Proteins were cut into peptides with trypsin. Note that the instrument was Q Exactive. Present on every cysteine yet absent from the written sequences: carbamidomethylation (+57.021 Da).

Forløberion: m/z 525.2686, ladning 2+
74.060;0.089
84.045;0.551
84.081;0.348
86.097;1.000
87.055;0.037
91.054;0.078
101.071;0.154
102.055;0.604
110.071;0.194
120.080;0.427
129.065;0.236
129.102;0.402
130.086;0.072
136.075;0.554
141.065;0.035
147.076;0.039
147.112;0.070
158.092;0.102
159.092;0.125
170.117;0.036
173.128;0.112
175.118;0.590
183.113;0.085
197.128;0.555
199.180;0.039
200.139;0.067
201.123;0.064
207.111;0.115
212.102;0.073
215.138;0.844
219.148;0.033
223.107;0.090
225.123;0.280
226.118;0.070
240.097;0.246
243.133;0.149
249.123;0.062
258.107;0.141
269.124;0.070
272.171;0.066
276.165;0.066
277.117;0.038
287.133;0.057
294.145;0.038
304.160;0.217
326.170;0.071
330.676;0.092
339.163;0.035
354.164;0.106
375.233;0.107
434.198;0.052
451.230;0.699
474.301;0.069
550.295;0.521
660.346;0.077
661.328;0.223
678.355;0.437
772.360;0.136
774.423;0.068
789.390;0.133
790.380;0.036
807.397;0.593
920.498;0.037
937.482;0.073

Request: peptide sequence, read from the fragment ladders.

The precursor has m/z 525.2686 and charge 2+, which gives a neutral mass of 1048.523 Da.

y ions read from the C-terminal end; the starting point is water plus a proton (19.018):
y1 175.118: +156.100 = R
y2 304.160: +129.042 = E
y3 451.230: +147.070 = F
y4 550.295: +99.065 = V
y5 678.355: +128.060 = Q
y6 807.397: +129.042 = E
How far from the last y ion to MH+? 242.13 = possibly E + L/I, or K + N (order not shown)

Reading, N- to C-terminus: [242.13]EQVFER (unresolved stretches are given as masses).

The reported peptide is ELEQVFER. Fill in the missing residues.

242.13 = EL (calculated 242.127)
Peptide mass: 1048.519 Da (calculated).

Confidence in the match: high, 99%
Matched peaks: 86.097 (Imm-L/I), 215.138 (a2), 451.230 (y3), 102.055 (a1), 807.397 (y6), 175.118 (y1), 84.045 (Imm-E-H2O), 550.295 (y4), 678.355 (y5), 120.080 (Imm-F), 225.123 (b2-H2O), 240.097 (EQ-H2O internal), 661.328 (y5-NH3), 304.160 (y2), 101.071 (Imm-Q), 243.133 (b2), 258.107 (EQ internal), 789.390 (y6-H2O), 354.164 (b3-H2O), 158.092 (y1-NH3), 330.676 (y5-H2O^2+), 660.346 (y5-H2O), 249.123 (FE-CO internal), 287.133 (y2-NH3), 434.198 (y3-NH3), 277.117 (FE internal), 790.380 (y6-NH3)